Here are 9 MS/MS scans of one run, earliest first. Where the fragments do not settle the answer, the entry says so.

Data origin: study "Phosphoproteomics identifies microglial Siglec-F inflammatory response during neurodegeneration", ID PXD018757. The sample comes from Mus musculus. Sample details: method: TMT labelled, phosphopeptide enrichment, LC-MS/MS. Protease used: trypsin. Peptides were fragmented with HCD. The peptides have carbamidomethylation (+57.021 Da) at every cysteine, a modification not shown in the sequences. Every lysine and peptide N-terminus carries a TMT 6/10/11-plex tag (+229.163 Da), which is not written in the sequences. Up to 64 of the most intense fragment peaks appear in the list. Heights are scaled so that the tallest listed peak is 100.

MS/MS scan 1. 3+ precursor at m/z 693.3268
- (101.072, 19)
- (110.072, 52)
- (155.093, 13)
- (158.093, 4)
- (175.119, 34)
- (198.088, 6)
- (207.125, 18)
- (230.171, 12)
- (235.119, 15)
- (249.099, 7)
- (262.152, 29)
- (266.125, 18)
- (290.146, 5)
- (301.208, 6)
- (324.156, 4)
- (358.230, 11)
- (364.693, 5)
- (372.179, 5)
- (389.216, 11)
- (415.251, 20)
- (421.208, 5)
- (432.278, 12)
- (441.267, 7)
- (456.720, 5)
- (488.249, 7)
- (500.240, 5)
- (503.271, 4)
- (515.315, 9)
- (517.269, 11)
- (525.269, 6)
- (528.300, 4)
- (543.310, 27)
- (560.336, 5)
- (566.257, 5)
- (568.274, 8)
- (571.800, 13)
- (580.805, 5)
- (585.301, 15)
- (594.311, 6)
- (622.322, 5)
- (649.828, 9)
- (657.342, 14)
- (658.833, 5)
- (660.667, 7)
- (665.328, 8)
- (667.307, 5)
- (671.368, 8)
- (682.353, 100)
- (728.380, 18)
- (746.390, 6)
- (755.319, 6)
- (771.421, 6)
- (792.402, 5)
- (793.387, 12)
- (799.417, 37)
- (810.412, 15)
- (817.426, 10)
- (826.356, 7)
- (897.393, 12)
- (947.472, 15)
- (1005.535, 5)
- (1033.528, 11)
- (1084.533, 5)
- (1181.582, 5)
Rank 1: AAS(+79.97)SEAAPHHQPPPESR
Probability correct: 75%
Lower-ranked matches: AASS(+79.97)EAAPHHQPPPESR [25%]
The doubt is over which residue is modified.
Protein match: Striated muscle-specific serine/threonine-protein kinase (Speg, Q62407)
Organism: Mus musculus
Neutral mass: 2076.959 Da
Assigned peaks (first sequence): y1+ (175.12) | y2+ (262.15) | y4+ (488.25) | y5+ (585.30) | y6+ (682.35) | y7+ (810.41) | y8+ (947.47) | y9+ (1084.53) | y10+ (1181.58) | b1+ (301.21) | b5+ (755.32) | b6+ (826.36) | b7+ (897.39) | b9++ (566.26) | y1-NH3+ (158.09) | y5-NH3+ (568.27) | y6-NH3+ (665.33) | y7-H2O+ (792.40) | y7-NH3+ (793.39) | b3-H3PO4+ (441.27) | b4-H3PO4+ (528.30) | b5-H3PO4+ (657.34) | b6-H3PO4+ (728.38) | b7-H3PO4+ (799.42) | b9-H3PO4+ (1033.53) | b9-H3PO4++ (517.27) | b11-H3PO4++ (649.83) | parent-H3PO4+++ (660.67) | int PH-CO (207.13) | int PH (235.12) | int HQ (266.13) | int PPE (324.16) | int PHH (372.18) | int PPPE (421.21) | int PHHQ (500.24) | immonium Q (101.07) | immonium H (110.07) | tag ion (230.17)

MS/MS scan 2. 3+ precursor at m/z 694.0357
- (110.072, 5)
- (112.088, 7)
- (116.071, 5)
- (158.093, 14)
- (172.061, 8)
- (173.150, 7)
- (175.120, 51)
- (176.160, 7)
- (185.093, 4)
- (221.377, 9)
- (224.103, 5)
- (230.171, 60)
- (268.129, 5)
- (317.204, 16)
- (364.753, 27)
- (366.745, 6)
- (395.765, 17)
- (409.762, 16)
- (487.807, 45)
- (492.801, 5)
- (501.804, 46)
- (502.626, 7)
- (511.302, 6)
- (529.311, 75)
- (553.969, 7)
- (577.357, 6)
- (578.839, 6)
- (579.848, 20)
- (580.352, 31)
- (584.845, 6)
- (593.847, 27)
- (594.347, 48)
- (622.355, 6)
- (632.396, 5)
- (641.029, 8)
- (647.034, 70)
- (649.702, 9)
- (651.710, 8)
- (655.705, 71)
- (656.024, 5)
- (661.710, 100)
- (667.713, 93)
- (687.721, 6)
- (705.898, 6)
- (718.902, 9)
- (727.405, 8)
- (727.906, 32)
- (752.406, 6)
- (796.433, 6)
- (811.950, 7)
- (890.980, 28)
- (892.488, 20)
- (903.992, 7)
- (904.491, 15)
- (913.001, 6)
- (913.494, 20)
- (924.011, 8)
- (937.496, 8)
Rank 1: SGKSPSPSPTS(+79.97)PGSLR
Probability correct: 75%
Lower-ranked matches: SGKSPSPSPT(+79.97)SPGSLR [10%]
The doubt is over which residue is modified.
Protein match: Serine/threonine-protein kinase DCLK1 (Dclk1, Q9JLM8)
Organism: Mus musculus
Neutral mass: 2079.085 Da
Assigned peaks (first sequence): y1+ (175.12) | y5+ (529.31) | b1+ (317.20) | b4++ (409.76) | b6++ (501.80) | b8++ (593.85) | y1-NH3+ (158.09) | y5-H2O+ (511.30) | y8-H3PO4+ (796.43) | b6-H2O++ (492.80) | b8-H2O++ (584.85) | b11-H3PO4++ (727.41) | immonium R-NH3 (112.09) | tag ion (230.17)

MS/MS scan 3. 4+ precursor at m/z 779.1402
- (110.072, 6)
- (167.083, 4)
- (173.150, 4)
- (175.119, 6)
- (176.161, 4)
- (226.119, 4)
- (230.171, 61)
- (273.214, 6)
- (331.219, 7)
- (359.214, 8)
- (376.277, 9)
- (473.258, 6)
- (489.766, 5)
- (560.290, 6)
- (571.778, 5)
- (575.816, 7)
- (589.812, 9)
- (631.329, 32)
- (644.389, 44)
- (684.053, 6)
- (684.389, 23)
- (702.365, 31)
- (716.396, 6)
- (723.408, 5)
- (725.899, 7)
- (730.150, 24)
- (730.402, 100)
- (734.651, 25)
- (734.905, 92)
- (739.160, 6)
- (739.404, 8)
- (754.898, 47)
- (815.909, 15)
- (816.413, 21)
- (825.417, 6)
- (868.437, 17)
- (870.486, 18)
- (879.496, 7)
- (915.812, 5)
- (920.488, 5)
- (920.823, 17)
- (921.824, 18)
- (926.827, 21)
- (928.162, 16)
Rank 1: ENSAAPS(+79.97)PGRPQSAS(+79.97)PAKEEQK
Probability correct: 75%
Lower-ranked matches: ENSAAPS(+79.97)PGRPQS(+79.97)ASPAKEEQK [15%]
The doubt is over which residue is modified.
Protein match: Paralemmin-1 (Palm, Q9Z0P4)
Organism: Mus musculus
Neutral mass: 3112.532 Da
Assigned peaks (first sequence): y1+ (376.28) | y7++ (644.39) | b1+ (359.21) | b2+ (473.26) | b3+ (560.29) | b4+ (631.33) | b5+ (702.37) | y9-NH3++ (754.90) | y12-H3PO4++ (870.49) | b7-H3PO4+ (868.44) | b10-H3PO4++ (589.81) | a1+ (331.22) | tag ion (230.17)

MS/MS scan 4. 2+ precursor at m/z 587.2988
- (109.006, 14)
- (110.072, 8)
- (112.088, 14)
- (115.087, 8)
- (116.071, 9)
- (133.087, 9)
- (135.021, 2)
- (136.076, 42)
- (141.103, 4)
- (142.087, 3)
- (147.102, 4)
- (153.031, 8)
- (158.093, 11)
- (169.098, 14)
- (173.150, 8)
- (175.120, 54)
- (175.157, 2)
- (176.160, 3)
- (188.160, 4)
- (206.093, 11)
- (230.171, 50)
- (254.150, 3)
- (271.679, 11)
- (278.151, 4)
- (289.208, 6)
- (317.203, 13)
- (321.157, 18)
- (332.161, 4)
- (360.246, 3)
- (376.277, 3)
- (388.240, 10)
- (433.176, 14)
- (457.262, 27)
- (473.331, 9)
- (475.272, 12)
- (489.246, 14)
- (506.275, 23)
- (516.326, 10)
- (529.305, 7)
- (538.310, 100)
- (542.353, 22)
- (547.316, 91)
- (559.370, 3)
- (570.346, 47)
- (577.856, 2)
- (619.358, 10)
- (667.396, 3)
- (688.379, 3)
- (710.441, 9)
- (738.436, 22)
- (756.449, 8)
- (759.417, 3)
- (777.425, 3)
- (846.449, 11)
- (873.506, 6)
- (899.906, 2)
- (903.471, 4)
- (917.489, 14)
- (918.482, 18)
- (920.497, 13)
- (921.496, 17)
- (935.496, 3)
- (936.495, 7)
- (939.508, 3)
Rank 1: SAS(+79.97)LPAYR
Probability correct: 99%
Modifications: phosphorylation on S3
Molecular formula: C46[13C]4H82N12[15N]O17P
Error: +3.1 ppm
Protein match: Actin-binding LIM protein 3 (Ablim3, Q69ZX8)
Organism: Mus musculus
Neutral mass: 1172.583 Da
Assigned peaks: y1+ (175.12) | y4+ (506.28) | y5+ (619.36) | b1+ (317.20) | b2+ (388.24) | y1-NH3+ (158.09) | y2-NH3+ (321.16) | y4-NH3+ (489.25) | y6-H3PO4+ (688.38) | y7-H3PO4+ (759.42) | b3-H3PO4+ (457.26) | b4-H3PO4+ (570.35) | b5-H3PO4+ (667.40) | b6-H3PO4+ (738.44) | a1+ (289.21) | a2+ (360.25) | parent-H3PO4++ (538.31) | int PA-CO (141.10) | int PA (169.10) | int PAY (332.16) | immonium R-NH3 (112.09) | immonium Y (136.08) | tag ion (230.17)

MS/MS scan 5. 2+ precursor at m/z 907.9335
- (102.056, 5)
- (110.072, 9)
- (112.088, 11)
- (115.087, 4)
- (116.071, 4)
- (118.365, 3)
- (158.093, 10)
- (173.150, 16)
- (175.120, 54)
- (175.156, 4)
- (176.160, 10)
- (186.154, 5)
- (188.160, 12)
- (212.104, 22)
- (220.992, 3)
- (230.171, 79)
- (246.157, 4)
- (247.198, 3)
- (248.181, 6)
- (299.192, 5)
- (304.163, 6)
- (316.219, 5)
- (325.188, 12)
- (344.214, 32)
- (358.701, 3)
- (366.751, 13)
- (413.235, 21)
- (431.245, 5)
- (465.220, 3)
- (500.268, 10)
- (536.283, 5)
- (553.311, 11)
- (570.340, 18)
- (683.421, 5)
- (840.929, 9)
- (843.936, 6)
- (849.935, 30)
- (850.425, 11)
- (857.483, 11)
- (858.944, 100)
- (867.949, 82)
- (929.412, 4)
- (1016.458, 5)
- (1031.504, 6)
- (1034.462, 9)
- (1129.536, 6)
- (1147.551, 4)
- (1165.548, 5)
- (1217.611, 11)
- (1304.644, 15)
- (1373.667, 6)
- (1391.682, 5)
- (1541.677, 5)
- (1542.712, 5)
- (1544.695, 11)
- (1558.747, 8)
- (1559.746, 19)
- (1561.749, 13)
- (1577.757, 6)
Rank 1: NS(+79.97)SGSSESSLPNLAR
Probability correct: 75%
Lower-ranked matches: NSS(+79.97)GSSESSLPNLAR [20%]
The doubt is over which residue is modified.
Protein match: AP2-associated protein kinase 1 (Aak1, Q3UHJ0)
Organism: Mus musculus
Neutral mass: 1813.852 Da
Assigned peaks (first sequence): y1+ (175.12) | y2+ (246.16) | y5+ (570.34) | y6+ (683.42) | y8+ (857.48) | y12+ (1217.61) | y13+ (1304.64) | b1+ (344.21) | y1-NH3+ (158.09) | y5-NH3+ (553.31) | y14-H3PO4+ (1373.67) | b2-H3PO4+ (413.24) | b3-H3PO4+ (500.27) | b9-H3PO4+ (1034.46) | b10-H3PO4+ (1147.55) | a1+ (316.22) | parent-H3PO4++ (858.94) | int PN (212.10) | int LPN (325.19) | immonium E (102.06) | immonium R-NH3 (112.09) | tag ion (230.17)

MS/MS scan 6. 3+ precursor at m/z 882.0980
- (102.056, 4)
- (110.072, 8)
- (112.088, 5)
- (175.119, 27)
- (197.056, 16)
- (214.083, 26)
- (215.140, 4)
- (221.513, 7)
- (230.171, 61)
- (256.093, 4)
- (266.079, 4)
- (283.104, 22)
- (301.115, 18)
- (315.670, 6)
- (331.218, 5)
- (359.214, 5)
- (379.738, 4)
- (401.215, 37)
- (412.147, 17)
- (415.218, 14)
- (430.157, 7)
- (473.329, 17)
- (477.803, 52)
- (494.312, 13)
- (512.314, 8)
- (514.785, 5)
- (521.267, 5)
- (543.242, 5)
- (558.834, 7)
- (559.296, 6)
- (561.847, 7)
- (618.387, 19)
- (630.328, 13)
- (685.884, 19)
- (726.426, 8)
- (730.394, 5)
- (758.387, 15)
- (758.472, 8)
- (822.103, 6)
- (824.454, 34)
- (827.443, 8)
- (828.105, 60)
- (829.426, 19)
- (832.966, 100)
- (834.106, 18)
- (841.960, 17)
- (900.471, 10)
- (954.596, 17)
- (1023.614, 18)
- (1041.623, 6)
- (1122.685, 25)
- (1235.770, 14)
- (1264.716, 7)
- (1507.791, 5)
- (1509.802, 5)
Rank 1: EAEAQAAM(+15.99)EANS(+79.97)EGSLTRPK
Probability correct: 85%
Modifications: oxidation on M8 and phosphorylation on S12
Molecular formula: C100[13C]8H181N28[15N]2O42PS
Error: +4.0 ppm
Protein match: Complexin-1 (Cplx1, P63040)
Organism: Mus musculus
Neutral mass: 2643.272 Da
Assigned peaks: y2+ (473.33) | y7++ (494.31) | y8++ (558.83) | b1+ (359.21) | b3+ (559.30) | b4+ (630.33) | b5+ (758.39) | b6+ (829.43) | b7+ (900.47) | y11-H3PO4++ (685.88) | a1+ (331.22) | a5+ (730.39) | immonium E (102.06) | immonium R-NH3 (112.09) | tag ion (230.17)

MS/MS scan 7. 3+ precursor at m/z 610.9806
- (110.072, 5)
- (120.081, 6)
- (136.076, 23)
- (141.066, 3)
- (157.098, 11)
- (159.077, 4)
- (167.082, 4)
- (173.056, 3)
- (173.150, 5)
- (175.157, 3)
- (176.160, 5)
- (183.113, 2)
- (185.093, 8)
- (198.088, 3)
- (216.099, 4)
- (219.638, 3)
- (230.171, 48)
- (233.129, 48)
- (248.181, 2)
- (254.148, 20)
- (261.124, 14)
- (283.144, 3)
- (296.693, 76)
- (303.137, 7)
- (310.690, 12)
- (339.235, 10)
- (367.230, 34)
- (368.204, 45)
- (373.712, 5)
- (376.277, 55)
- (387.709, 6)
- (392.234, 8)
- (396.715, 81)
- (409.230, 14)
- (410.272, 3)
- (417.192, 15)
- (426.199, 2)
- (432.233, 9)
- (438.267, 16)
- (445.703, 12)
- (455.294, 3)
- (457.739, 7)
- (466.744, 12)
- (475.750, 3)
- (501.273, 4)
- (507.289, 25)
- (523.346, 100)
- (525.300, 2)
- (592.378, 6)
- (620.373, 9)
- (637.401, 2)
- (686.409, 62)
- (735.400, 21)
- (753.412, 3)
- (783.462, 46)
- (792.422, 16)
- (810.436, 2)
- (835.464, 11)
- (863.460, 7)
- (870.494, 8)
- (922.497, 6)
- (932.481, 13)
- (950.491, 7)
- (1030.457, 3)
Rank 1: HAS(+79.97)LDGASPYFK
Probability correct: 99%
Modifications: phosphorylation on S3
Molecular formula: C75[13C]8H126N17[15N]2O25P
Error: +4.4 ppm
Protein match: Voltage-dependent calcium channel beta subunit-associated regulatory protein (Cbarp, Q66L44)
Organism: Mus musculus
Neutral mass: 1829.920 Da
Assigned peaks: y1+ (376.28) | y2+ (523.35) | y3+ (686.41) | y4+ (783.46) | y4++ (392.23) | y5+ (870.49) | b1+ (367.23) | b2+ (438.27) | b2++ (219.64) | b3++ (303.14) | b5++ (417.19) | b6++ (445.70) | b3-H3PO4+ (507.29) | b3-H3PO4++ (254.15) | b4-H3PO4+ (620.37) | b4-H3PO4++ (310.69) | b5-H3PO4+ (735.40) | b5-H3PO4++ (368.20) | b6-H3PO4+ (792.42) | b6-H3PO4++ (396.72) | b7-H3PO4+ (863.46) | b7-H3PO4++ (432.23) | b8-H3PO4+ (950.49) | b8-H2O+ (1030.46) | b8-H3PO4++ (475.75) | a1+ (339.24) | a2+ (410.27) | int AS-H2O (141.07) | int SP-CO (157.10) | int AS (159.08) | int SP-H2O (167.08) | int DG (173.06) | int SP (185.09) | int GAS-H2O (198.09) | int GAS (216.10) | int PY-CO (233.13) | int PY (261.12) | immonium H (110.07) | immonium F (120.08) | immonium Y (136.08) | tag ion (230.17)

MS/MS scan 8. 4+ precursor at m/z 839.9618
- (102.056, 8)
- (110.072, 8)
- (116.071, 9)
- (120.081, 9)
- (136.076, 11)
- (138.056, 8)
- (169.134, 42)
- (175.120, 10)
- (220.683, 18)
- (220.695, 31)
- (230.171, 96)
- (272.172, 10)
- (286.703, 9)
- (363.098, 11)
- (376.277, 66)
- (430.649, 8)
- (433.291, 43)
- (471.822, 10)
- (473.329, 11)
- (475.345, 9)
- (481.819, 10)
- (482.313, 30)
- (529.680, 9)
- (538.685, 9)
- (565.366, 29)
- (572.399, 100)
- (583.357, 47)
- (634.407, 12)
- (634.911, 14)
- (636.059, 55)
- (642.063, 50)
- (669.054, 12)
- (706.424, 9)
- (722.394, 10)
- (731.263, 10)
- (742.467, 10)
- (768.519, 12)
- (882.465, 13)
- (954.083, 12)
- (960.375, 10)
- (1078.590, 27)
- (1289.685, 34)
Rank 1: LELKPIDKSPDPNPVM(+15.99)T(+79.97)DTPIPR
Probability correct: 50%
Lower-ranked matches: LELKPIDKS(+79.97)PDPNPVM(+15.99)TDTPIPR [40%]
The doubt is over which residue is modified.
Protein match: Neogenin (Neo1, P97798)
Organism: Mus musculus
Neutral mass: 3355.818 Da
Assigned peaks (first sequence): y1+ (175.12) | y2+ (272.17) | y4+ (482.31) | y5+ (583.36) | b4++ (471.82) | b7++ (634.41) | b11+++ (642.06) | b11-NH3++ (954.08) | immonium E (102.06) | tag ion (230.17) | b7++ isotope (634.91)

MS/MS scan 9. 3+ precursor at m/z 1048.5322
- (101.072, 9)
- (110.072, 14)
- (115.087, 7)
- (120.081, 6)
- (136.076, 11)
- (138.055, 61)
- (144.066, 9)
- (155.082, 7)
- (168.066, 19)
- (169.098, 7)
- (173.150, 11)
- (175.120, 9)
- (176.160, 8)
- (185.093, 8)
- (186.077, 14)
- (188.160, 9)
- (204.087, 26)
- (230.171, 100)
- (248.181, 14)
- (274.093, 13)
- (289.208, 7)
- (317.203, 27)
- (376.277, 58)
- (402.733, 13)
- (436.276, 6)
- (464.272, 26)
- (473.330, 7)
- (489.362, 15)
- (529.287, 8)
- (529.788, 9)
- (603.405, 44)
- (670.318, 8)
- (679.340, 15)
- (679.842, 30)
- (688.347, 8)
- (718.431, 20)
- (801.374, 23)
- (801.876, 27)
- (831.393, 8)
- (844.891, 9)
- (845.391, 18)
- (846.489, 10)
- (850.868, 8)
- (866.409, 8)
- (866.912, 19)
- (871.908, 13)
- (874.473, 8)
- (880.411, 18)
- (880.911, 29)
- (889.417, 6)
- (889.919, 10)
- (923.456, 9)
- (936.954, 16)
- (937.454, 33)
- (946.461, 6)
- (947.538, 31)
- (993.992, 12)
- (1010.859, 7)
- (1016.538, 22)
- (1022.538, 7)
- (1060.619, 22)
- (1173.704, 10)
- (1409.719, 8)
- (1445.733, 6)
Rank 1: SFPSRSPS(+79.97)QGDEDSALILTQDNLK
Probability correct: 50%
Lower-ranked matches: SFPSRS(+79.97)PSQGDEDSALILTQDNLK [45%]
The doubt is over which residue is modified.
Protein match: Phosphatidylinositol-3-phosphate phosphatase MTMR7 (Mtmr7, Q9Z2C9)
Organism: Mus musculus
Neutral mass: 3142.575 Da
Assigned peaks (first sequence): y1+ (376.28) | y2+ (489.36) | y3+ (603.41) | y4+ (718.43) | y5+ (846.49) | y6+ (947.54) | y7+ (1060.62) | y8+ (1173.70) | b1+ (317.20) | b2+ (464.27) | b5++ (402.73) | b8-H3PO4++ (529.29) | b11-H3PO4++ (679.34) | b13-H3PO4++ (801.37) | b14-H3PO4++ (844.89) | b15-H3PO4++ (880.41) | b16-H3PO4++ (936.95) | a1+ (289.21) | a2+ (436.28) | immonium Q (101.07) | immonium F (120.08) | tag ion (230.17) | b8-H3PO4++ isotope (529.79) | b13-H3PO4++ isotope (801.88) | b14-H3PO4++ isotope (845.39) | b15-H3PO4++ isotope (880.91) | b16-H3PO4++ isotope (937.45)